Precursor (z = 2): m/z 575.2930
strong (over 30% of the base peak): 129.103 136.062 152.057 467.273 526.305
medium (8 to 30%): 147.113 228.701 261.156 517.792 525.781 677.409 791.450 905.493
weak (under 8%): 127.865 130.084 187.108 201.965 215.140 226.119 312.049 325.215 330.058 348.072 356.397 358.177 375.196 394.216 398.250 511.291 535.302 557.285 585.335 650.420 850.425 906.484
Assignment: RIQS[Phospho]PLNNK (confidence 99%)
Mods: phosphorylation on S4
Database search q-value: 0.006
Source protein: DNA repair protein REV1 (REV1, Q9UBZ9)
Protein positions: 1085-1093
Neutral mass: 1148.571 Da
Peak identities: y1 147.113 | y2 261.156 | y3 375.196 | y5 585.335 | b3 398.250 | y1-H2O 129.103 | y3-NH3 358.177 | b4-H3PO4 467.273 | b6-H3PO4 677.409 | b7-H3PO4 791.450 | b8-H3PO4 905.493 | precursor-H3PO4²⁺ 526.305

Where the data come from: The sample derives from Homo sapiens. Sample conditions: strain: Nalm-6; material: leukaemia cells isolated from co-culture; health: acute lymphoblastic leukaemia; medium: RPMI 1640 with 10% FBS; extract: phosphopeptides (TiO2 enrichment). Cleavage enzyme: trypsin. Acquisition instrument: Q Exactive.